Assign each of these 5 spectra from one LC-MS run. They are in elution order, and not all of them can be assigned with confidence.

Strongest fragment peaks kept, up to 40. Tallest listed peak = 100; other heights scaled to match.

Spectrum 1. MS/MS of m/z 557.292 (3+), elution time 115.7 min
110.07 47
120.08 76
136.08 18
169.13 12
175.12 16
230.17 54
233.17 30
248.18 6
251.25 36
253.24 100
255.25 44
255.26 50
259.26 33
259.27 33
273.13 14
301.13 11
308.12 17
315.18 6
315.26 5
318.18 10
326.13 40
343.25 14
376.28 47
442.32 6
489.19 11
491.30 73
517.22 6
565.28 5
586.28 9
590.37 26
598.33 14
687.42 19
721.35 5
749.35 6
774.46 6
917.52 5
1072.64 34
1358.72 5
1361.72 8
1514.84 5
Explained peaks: 110.07 (immonium H); 120.08 (immonium F); 136.08 (immonium Y); 230.17 (cleaved tag); 233.17 (a2); 318.18 (b3); 326.13 (int. GMH); 376.28 (y1); 489.19 (int. GMHY); 491.30 (y2); 586.28 (b5); 590.37 (y3); 687.42 (y4); 721.35 (a6); 749.35 (b6); 774.46 (y5)
Candidate peptides:
1. FIGMHYFSPVDK(+229.16), probability 99%

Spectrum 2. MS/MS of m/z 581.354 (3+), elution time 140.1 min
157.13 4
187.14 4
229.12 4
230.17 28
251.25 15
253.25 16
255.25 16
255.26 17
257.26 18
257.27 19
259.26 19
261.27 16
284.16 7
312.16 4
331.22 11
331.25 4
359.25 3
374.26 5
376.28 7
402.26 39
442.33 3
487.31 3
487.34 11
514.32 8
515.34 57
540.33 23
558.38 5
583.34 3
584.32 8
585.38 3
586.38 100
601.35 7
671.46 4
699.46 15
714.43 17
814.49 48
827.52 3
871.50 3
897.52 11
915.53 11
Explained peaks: 229.12 (int. ID); 230.17 (cleaved tag); 331.22 (b1); 359.25 (y1-NH3); 374.26 (a2); 376.28 (y1); 402.26 (b2); 487.31 (y2-NH3); 487.34 (a3); 515.34 (b3); 558.38 (a4); 583.34 (y3-H2O); 584.32 (y3-NH3); 586.38 (b4); 601.35 (y3); 671.46 (a5); 699.46 (b5); 714.43 (y4); 814.49 (b6); 827.52 (y5); 897.52 (b7-H2O); 915.53 (b7)
Candidate peptides:
1. (+229.16)-TAIAIDTIIN(-17.03)QK(+229.16), probability 40%
2. (+229.16)-TAIAIDTIINQ(-17.03)K(+229.16), probability 35%
The site of the modification is ambiguous.

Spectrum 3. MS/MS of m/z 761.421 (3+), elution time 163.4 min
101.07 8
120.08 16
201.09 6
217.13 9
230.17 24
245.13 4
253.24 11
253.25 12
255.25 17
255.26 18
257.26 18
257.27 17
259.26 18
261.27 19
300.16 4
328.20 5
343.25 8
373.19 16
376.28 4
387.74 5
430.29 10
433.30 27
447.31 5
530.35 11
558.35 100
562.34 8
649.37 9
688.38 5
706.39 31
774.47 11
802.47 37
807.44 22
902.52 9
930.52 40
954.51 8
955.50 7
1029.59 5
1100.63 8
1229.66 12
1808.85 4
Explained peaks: 101.07 (immonium Q); 120.08 (immonium F); 201.09 (int. AE); 217.13 (int. PF-CO); 230.17 (cleaved tag); 245.13 (int. PF); 300.16 (int. VAE); 343.25 (b1); 373.19 (int. QPF); 376.28 (y1); 430.29 (b2); 433.30 (y2); 530.35 (a3); 558.35 (b3); 562.34 (y3); 649.37 (y4); 688.38 (y5-H2O); 706.39 (y5); 774.47 (a5); 802.47 (b5); 807.44 (y6); 930.52 (b6); 954.51 (y7); 1029.59 (b7); 1100.63 (b8); 1229.66 (b9)
Candidate peptides:
1. (+229.16)-LSQPFQVAEVFTGSEGK(+229.16), probability 99%

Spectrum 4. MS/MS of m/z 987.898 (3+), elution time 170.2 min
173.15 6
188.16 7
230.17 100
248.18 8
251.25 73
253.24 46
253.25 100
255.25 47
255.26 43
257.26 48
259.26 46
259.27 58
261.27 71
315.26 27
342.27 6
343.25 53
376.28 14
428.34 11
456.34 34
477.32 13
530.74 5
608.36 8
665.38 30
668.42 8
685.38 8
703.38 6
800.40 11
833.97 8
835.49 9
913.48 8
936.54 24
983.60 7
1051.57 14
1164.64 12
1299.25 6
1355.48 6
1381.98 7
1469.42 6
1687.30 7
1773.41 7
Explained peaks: 230.17 (cleaved tag); 315.26 (a1); 343.25 (b1); 376.28 (y1); 428.34 (a2); 456.34 (b2); 477.32 (y2); 608.36 (y3); 665.38 (y4); 668.42 (b4); 833.97 (b11-H2O^2); 835.49 (y6); 936.54 (y7); 1051.57 (y8); 1164.64 (y9)
Candidate peptides:
1. (+229.16)-IIPDK(+229.16)DNN(+0.98)TLTIIDTGIGMTK(+229.16), probability 55%
2. (+229.16)-IIPDK(+229.16)DN(+0.98)NTLTIIDTGIGMTK(+229.16), probability 40%
The site of the modification is ambiguous.

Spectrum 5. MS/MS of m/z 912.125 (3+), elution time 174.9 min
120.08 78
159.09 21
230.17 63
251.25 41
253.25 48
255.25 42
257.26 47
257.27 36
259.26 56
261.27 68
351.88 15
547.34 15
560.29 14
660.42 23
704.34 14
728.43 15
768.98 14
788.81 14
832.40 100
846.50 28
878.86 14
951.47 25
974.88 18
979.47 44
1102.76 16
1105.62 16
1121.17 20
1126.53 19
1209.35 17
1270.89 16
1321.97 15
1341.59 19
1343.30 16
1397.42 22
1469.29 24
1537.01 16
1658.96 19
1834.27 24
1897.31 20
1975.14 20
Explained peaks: 120.08 (immonium F); 159.09 (immonium W); 230.17 (cleaved tag); 547.34 (y3); 560.29 (b3); 660.42 (y4); 704.34 (b5); 832.40 (b6); 846.50 (y5); 951.47 (a7); 979.47 (b7); 1126.53 (b8)
Candidate peptides:
1. (+229.16)-NTN(+0.98)GSQFFLC(+57.02)TAETSWLNGK(+229.16), probability 80%
2. (+229.16)-N(+0.98)TNGSQFFLC(+57.02)TAETSWLNGK(+229.16), probability 10%
The site of the modification is ambiguous.

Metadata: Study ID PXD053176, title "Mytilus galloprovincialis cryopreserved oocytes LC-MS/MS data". Sample organism: Mytilus galloprovincialis. Proteolysis was carried out with trypsin. Spectra were acquired on LTQ Orbitrap Elite.